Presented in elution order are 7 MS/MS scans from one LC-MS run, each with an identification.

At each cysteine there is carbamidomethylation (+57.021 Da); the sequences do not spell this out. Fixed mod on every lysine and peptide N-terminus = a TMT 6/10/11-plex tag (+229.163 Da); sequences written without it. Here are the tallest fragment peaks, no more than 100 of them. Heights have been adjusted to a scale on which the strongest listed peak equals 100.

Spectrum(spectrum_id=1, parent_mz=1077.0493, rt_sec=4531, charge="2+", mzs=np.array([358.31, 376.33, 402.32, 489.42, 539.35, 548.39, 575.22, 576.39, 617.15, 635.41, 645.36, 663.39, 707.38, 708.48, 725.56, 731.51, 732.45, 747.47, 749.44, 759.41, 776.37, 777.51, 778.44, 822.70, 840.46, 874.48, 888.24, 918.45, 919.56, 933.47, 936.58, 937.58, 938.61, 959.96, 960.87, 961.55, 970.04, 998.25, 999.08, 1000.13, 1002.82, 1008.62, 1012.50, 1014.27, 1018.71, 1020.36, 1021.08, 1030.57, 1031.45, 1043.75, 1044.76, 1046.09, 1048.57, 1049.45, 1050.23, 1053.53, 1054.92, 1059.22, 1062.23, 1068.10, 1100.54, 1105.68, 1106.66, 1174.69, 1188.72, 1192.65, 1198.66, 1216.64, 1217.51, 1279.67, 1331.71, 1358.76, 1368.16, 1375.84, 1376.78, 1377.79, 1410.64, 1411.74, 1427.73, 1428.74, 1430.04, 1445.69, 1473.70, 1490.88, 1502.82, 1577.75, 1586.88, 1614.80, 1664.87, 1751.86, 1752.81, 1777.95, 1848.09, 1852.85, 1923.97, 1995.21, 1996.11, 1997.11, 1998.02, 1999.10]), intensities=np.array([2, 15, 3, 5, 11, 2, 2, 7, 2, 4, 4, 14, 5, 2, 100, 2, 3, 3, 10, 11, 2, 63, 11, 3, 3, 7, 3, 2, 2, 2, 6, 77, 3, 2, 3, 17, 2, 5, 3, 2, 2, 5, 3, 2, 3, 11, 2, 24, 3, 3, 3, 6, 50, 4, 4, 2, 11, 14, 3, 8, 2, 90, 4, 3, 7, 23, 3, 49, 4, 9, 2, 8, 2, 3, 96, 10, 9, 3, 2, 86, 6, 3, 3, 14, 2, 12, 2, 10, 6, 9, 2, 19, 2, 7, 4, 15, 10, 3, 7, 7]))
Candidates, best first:
- ATSSSNPSSPAPDWYK (0.99)
Modifications: only the fixed ones
Chemical formula: C90[13C]8H147N21[15N]2O31
Precursor error: -0.1 ppm
Bonds covered: 14 of 15
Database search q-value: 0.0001
Source protein: Transcriptional regulator ATRX (ATRX, P46100)
Fragment matches: 358.31 (y1-H2O) | 376.33 (y1) | 402.32 (b2) | 489.42 (b3) | 539.35 (y2) | 548.39 (a4) | 576.39 (b4) | 635.41 (a5) | 645.36 (b5-H2O) | 663.39 (b5) | 707.38 (y3-H2O) | 725.56 (y3) | 749.44 (a6) | 759.41 (b6-H2O) | 777.51 (b6) | 778.44 (b6 13C) | 840.46 (y4) | 874.48 (b7) | 937.58 (y5) | 938.61 (y5 13C) | 961.55 (b8) | 1008.62 (y6) | 1030.57 (b9-H2O) | 1048.57 (b9) | 1049.45 (b9 13C) | 1068.10 (precursor-H2O(2+)) | 1105.68 (y7) | 1106.66 (y7 13C) | 1174.69 (y8-H2O) | 1188.72 (a11) | 1192.65 (y8) | 1198.66 (b11-H2O) | 1216.64 (b11) | 1217.51 (b11 13C) | 1279.67 (y9) | 1358.76 (y10-H2O) | 1376.78 (y10) | 1377.79 (y10 13C) | 1410.64 (b13-H2O) | 1428.74 (b13) | 1473.70 (y11-NH3) | 1490.88 (y11) | 1577.75 (y12) | 1586.88 (a14) | 1614.80 (b14) | 1664.87 (y13) | 1751.86 (y14) | 1752.81 (y14 13C) | 1777.95 (b15)

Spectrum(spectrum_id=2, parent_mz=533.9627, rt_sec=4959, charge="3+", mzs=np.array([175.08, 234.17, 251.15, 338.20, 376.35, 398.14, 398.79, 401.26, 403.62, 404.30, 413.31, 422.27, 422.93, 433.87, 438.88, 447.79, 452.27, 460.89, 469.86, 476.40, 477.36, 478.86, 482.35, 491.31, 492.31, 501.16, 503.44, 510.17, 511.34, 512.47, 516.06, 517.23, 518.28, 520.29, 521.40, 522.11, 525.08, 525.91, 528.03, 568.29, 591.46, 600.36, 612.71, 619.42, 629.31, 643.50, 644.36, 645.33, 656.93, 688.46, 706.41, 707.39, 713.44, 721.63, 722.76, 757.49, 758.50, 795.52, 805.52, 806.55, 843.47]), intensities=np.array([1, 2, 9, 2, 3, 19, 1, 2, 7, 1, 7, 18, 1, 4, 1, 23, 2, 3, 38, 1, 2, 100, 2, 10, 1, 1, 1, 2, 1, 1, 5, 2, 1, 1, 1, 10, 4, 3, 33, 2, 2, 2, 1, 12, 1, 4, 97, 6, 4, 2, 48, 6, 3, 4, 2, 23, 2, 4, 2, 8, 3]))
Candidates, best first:
- EGLDIHSSMILR (0.99)
Modifications: only the fixed ones
Chemical formula: C66[13C]4H119N18[15N]O21S
Precursor error: +0.6 ppm
Bonds covered: 7 of 11
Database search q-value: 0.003
Source protein: Zinc finger ZZ-type and EF-hand domain-containing protein 1 (ZZEF1, O43149)
Fragment matches: 398.14 (b2-H2O) | 401.26 (y3) | 422.27 (y7(2+)) | 447.79 (b6(2+)) | 469.86 (y8-H2O(2+)) | 478.86 (y8(2+)) | 491.31 (b7(2+)) | 528.03 (precursor-H2O(3+)) | 600.36 (b9(2+)) | 619.42 (y5) | 644.36 (b4) | 645.33 (b4 13C) | 656.93 (b10(2+)) | 706.41 (y6) | 707.39 (y6 13C) | 713.44 (b11(2+)) | 757.49 (b5) | 758.50 (b5 13C) | 843.47 (y7)

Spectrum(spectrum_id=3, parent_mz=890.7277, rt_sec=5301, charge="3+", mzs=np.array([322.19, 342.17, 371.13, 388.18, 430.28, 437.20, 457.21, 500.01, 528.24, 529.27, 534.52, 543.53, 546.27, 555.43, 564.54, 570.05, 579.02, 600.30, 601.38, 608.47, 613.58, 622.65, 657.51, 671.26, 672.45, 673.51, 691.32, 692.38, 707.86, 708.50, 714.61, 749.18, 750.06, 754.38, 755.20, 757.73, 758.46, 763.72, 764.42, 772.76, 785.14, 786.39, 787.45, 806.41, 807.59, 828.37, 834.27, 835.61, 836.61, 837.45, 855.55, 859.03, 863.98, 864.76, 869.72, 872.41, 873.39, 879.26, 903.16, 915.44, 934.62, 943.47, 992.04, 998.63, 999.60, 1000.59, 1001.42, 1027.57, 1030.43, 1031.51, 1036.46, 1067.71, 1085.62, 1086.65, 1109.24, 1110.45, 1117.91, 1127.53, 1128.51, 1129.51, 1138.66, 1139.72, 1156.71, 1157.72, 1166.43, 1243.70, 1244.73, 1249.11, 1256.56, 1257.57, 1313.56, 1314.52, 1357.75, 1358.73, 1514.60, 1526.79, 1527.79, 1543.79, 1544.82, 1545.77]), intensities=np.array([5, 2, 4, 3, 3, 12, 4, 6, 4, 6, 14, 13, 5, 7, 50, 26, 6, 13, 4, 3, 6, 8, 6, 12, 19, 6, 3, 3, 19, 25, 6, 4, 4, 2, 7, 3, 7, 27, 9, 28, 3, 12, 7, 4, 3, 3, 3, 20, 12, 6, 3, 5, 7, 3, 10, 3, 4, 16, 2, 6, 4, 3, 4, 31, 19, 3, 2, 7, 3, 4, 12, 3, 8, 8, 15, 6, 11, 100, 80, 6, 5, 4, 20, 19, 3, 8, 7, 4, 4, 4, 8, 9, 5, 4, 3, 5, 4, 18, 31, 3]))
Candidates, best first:
- TVIEYYSASNGEPDEDAYDM(ox)R (0.99)
Modifications: oxidation on M20
Chemical formula: C111[13C]4H169N26[15N]O44S
Precursor error: -1.1 ppm
Bonds covered: 18 of 20
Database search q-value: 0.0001
Source protein: N-alpha-acetyltransferase 20 (NAA20, P61599)
Fragment matches: 322.19 (y2) | 430.28 (b2) | 437.20 (y3) | 543.53 (b3) | 564.54 (y9(2+)) | 600.30 (y4) | 601.38 (y4 13C) | 657.51 (y11(2+)) | 671.26 (y5) | 672.45 (b4) | 673.51 (b4 13C) | 707.86 (b11(2+)) | 763.72 (b12-H2O(2+)) | 772.76 (b12(2+)) | 786.39 (y6) | 787.45 (y6 13C) | 835.61 (b5) | 836.61 (b5 13C) | 869.72 (b14-H2O(2+)) | 915.44 (y7) | 998.63 (b6) | 999.60 (b6 13C) | 1030.43 (y8) | 1036.46 (b17(2+)) | 1067.71 (b7-H2O) | 1085.62 (b7) | 1117.91 (b18(2+)) | 1127.53 (y9) | 1128.51 (y9 13C) | 1138.66 (b8-H2O) | 1139.72 (b8-H2O 13C) | 1156.71 (b8) | 1157.72 (b8 13C) | 1243.70 (b9) | 1244.73 (b9 13C) | 1256.56 (y10) | 1313.56 (y11) | 1357.75 (b10) | 1358.73 (b10 13C) | 1514.60 (y13) | 1543.79 (b12)

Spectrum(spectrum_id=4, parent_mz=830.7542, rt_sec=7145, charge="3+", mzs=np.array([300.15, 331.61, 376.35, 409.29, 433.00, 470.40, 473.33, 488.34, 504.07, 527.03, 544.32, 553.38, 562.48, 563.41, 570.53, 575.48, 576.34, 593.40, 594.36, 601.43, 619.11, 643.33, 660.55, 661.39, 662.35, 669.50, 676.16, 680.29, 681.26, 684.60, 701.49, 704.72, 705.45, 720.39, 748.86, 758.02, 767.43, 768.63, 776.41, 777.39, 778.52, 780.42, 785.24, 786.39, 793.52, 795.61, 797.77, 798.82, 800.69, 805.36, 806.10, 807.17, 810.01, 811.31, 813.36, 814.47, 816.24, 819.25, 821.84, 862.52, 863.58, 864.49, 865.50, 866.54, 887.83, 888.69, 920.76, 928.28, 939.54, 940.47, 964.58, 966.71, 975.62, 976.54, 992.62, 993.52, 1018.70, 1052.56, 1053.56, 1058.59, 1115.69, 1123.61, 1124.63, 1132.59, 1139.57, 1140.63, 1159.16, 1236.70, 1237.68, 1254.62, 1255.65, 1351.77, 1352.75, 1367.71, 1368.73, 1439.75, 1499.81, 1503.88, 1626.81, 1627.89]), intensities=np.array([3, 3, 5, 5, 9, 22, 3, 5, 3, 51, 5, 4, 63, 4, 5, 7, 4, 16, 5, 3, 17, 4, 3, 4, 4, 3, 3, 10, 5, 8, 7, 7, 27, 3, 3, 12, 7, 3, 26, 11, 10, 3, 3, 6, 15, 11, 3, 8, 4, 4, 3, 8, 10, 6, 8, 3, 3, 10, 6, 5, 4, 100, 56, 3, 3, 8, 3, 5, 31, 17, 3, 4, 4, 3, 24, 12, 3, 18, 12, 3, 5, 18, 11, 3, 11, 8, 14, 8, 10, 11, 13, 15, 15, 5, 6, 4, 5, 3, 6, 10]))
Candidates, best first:
- STGSVDYLALDFQPSSPSPHR (0.99)
Modifications: only the fixed ones
Chemical formula: C107[13C]4H169N28[15N]O36
Precursor error: +0.7 ppm
Bonds covered: 12 of 20
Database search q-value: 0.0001
Source protein: GRB2-associated-binding protein 2 (GAB2, Q9UQC2)
Fragment matches: 409.29 (y3) | 433.00 (y8(2+)) | 470.40 (b7(2+)) | 527.03 (b8(2+)) | 544.32 (b4-H2O) | 562.48 (b4 or b9(2+)) | 570.53 (y10(2+)) | 593.40 (y5) | 594.36 (y5 13C) | 619.11 (b10(2+) or y11-H2O(2+)) | 661.39 (b5) | 680.29 (y6) | 681.26 (y6 13C) | 684.60 (y12(2+)) | 767.43 (y7) | 768.63 (y7 13C) | 776.41 (b6 or y14(2+)) | 862.52 (b14(2+)) | 864.49 (y8) | 865.50 (y8 13C) | 939.54 (b7) | 940.47 (b7 13C) | 992.62 (y9) | 993.52 (y9 13C) | 1052.56 (b8) | 1053.56 (b8 13C) | 1123.61 (b9) | 1124.63 (b9 13C) | 1139.57 (y10) | 1140.63 (y10 13C) | 1236.70 (b10) | 1254.62 (y11) | 1351.77 (b11) | 1352.75 (b11 13C) | 1367.71 (y12) | 1626.81 (b13)

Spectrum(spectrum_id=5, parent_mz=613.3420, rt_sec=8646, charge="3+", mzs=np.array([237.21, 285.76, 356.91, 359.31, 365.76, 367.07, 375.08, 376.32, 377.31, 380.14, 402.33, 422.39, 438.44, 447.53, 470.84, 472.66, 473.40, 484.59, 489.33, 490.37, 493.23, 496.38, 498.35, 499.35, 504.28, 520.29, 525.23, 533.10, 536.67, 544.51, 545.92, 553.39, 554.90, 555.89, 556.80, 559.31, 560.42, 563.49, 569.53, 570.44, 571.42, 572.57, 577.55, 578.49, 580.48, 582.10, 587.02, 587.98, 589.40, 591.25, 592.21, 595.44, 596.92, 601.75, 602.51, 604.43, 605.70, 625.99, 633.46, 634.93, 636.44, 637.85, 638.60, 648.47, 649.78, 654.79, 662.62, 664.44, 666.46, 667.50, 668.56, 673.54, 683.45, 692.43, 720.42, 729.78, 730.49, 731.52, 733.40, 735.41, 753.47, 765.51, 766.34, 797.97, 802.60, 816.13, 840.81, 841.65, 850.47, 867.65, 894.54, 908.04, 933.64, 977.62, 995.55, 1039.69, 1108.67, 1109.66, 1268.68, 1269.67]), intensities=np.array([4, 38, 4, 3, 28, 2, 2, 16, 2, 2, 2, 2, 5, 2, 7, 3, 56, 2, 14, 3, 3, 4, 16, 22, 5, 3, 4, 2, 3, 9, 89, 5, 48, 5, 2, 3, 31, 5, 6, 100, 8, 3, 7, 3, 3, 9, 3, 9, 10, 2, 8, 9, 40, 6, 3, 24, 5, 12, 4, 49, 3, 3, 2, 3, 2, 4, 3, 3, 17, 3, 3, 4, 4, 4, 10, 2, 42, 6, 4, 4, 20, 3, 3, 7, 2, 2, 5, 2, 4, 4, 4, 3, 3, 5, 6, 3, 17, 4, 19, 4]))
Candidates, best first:
- FSSLTETLCPPK (0.99)
Modifications: only the fixed ones
Chemical formula: C77[13C]8H138N16[15N]2O24S
Precursor error: -1.1 ppm
Bonds covered: 8 of 11
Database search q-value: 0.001
Source protein: LysM and putative peptidoglycan-binding domain-containing protein 3 (LYSMD3, Q7Z3D4)
Fragment matches: 285.76 (y3(2+)) | 359.31 (y1-NH3) | 365.76 (y4(2+)) | 376.32 (y1) | 473.40 (y2) | 489.33 (b7-H2O(2+)) | 498.35 (b7(2+)) | 545.92 (b8-H2O(2+)) | 553.39 (y3-NH3) | 554.90 (b8(2+)) | 570.44 (y3) | 571.42 (y3 13C) | 587.98 (y8(2+)) | 625.99 (b9-H2O(2+)) | 634.93 (b9(2+)) | 664.44 (b4) | 730.49 (y4) | 765.51 (b5) | 894.54 (b6) | 995.55 (b7) | 1108.67 (b8) | 1109.66 (b8 13C) | 1268.68 (b9) | 1269.67 (b9 13C)

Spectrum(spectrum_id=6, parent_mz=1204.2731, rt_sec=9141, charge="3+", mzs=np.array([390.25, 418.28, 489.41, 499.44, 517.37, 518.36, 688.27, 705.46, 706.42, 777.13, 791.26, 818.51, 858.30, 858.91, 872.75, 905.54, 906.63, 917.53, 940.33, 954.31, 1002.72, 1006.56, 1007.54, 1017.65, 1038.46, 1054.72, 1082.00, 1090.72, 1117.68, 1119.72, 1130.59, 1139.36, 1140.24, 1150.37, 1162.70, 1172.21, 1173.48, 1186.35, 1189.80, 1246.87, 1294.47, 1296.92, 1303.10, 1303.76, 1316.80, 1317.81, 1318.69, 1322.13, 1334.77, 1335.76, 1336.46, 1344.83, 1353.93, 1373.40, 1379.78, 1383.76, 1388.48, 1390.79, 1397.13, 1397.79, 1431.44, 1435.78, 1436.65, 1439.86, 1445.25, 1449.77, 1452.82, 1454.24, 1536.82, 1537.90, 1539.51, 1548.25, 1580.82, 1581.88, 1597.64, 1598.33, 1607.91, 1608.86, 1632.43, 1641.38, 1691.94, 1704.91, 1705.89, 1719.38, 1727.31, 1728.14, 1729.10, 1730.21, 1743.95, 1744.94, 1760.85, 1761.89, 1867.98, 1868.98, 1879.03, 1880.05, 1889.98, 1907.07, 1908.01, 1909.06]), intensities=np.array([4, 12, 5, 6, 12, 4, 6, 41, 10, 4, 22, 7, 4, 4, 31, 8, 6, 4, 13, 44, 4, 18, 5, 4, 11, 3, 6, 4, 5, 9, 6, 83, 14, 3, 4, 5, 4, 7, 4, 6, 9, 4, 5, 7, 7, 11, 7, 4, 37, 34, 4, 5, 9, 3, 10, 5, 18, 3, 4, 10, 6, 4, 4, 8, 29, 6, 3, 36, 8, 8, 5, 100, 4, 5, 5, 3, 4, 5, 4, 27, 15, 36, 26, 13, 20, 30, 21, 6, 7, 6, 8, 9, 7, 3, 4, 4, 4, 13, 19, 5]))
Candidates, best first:
- TSVPYTRPSYAQYYPASDQSLTSIPAFSQR (0.99)
Modifications: only the fixed ones
Chemical formula: C160[13C]4H245N40[15N]O51
Precursor error: +0.9 ppm
Bonds covered: 16 of 29
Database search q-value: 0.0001
Source protein: Helicase ARIP4 (RAD54L2, Q9Y4B4)
Fragment matches: 390.25 (y3) | 418.28 (b2) | 489.41 (a3) | 499.44 (b3-H2O) | 517.37 (b3) | 518.36 (b3 13C) | 705.46 (y6) | 706.42 (y6 13C) | 791.26 (b12(2+)) | 818.51 (y7) | 872.75 (b13(2+)) | 905.54 (y8) | 954.31 (b14(2+)) | 1002.72 (b15(2+)) | 1006.56 (y9) | 1007.54 (y9 13C) | 1017.65 (b7-NH3) | 1038.46 (b16(2+)) | 1119.72 (y10) | 1139.36 (b18(2+)) | 1246.87 (b20(2+)) | 1294.47 (b21-H2O(2+)) | 1303.10 (b21(2+)) | 1316.80 (y12-H2O) | 1317.81 (y12-NH3) | 1318.69 (y12-NH3 13C) | 1334.77 (y12) | 1335.76 (y12 13C) | 1353.93 (b22(2+)) | 1388.48 (b23-H2O(2+)) | 1435.78 (b11-NH3) | 1436.65 (b11-NH3 13C) | 1449.77 (y13) | 1452.82 (b11) | 1536.82 (y14) | 1580.82 (b12) | 1607.91 (y15) | 1608.86 (y15 13C) | 1704.91 (y16) | 1705.89 (y16 13C) | 1743.95 (b13) | 1744.94 (b13 13C) | 1867.98 (y17) | 1868.98 (y17 13C) | 1879.03 (a14) | 1889.98 (b14-NH3) | 1907.07 (b14) | 1908.01 (b14 13C)

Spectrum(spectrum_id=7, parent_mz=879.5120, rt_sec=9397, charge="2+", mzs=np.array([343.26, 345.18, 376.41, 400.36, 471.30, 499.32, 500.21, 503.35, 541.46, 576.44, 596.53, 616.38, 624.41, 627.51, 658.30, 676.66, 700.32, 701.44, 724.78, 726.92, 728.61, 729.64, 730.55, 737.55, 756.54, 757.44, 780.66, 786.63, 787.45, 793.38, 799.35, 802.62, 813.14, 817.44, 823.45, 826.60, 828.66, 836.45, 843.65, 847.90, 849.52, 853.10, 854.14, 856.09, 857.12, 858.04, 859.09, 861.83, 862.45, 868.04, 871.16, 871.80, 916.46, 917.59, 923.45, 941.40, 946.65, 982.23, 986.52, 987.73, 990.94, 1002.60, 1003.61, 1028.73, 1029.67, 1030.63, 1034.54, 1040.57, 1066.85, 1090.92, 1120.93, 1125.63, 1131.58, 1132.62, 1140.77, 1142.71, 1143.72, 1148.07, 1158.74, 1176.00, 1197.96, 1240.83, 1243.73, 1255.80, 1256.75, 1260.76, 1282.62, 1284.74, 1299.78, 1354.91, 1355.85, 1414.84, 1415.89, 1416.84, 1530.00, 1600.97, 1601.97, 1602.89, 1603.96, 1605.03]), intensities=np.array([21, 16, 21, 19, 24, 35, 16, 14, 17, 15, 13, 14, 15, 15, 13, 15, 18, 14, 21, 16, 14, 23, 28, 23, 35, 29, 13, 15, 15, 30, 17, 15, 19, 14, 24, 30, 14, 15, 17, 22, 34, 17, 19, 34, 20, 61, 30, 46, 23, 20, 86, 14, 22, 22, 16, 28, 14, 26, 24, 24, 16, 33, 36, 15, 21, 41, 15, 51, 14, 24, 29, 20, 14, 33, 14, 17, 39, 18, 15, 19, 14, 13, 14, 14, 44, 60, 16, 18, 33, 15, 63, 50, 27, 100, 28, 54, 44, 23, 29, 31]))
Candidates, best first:
- LGVQECILLVTQR (0.90)
Modifications: only the fixed ones
Chemical formula: C74[13C]4H137N20[15N]O22S
Precursor error: +1.3 ppm
Bonds covered: 10 of 12
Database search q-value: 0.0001
Source protein: Rho guanine nucleotide exchange factor 18 (ARHGEF18, Q6ZSZ5)
Fragment matches: 343.26 (b1) | 400.36 (b2) | 471.30 (a3) | 499.32 (b3) | 503.35 (y4) | 616.38 (y5) | 627.51 (b4) | 729.64 (y6) | 756.54 (b5) | 916.46 (b6) | 1002.60 (y8) | 1029.67 (b7) | 1125.63 (b8-NH3) | 1131.58 (y9) | 1142.71 (b8) | 1255.80 (b9) | 1354.91 (b10)

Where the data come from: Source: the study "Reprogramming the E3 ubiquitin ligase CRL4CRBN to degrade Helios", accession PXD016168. The biological material was derived from Homo sapiens. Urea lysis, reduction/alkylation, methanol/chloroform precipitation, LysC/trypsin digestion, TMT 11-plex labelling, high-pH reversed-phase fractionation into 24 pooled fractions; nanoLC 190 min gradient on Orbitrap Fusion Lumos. Proteolysis: trypsin. Mass spectrometer: Orbitrap Fusion Lumos. Fragmentation method: CID. Fragment tolerance: 0.5 m/z.